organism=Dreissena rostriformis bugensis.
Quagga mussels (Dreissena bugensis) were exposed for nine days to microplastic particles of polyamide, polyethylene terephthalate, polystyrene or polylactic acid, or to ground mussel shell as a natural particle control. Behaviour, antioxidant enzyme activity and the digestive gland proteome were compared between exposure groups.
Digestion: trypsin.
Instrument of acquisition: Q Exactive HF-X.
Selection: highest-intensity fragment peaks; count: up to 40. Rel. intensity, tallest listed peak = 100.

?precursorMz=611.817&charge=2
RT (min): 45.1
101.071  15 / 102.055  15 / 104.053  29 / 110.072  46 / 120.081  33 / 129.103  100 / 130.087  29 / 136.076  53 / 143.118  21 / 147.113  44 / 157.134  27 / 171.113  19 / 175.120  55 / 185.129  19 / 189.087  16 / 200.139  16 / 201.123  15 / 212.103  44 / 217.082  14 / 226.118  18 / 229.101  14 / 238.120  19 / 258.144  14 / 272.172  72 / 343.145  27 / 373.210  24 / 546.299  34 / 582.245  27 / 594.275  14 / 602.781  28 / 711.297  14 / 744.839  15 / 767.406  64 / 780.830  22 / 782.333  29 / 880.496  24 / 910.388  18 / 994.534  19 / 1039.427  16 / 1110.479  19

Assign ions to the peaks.
* 147.113 = y1
* 767.406 = y7
* 880.496 = y8
* 994.534 = y9
* 546.299 = y10(2+)
* 229.101 = b2
* 343.145 = b3
* 129.103 = y1-18
* 130.087 = y1-17
* 104.053 = imm. M
* 136.076 = imm. Y

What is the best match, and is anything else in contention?
* MPNIGYGTNKK | 99%

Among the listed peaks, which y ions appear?
y1, y7, y8, y9 and y10.

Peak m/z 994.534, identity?
m/z 994.534 is due to y9, that is, the last 9 residues (NIGYGTNKK), charge 1+.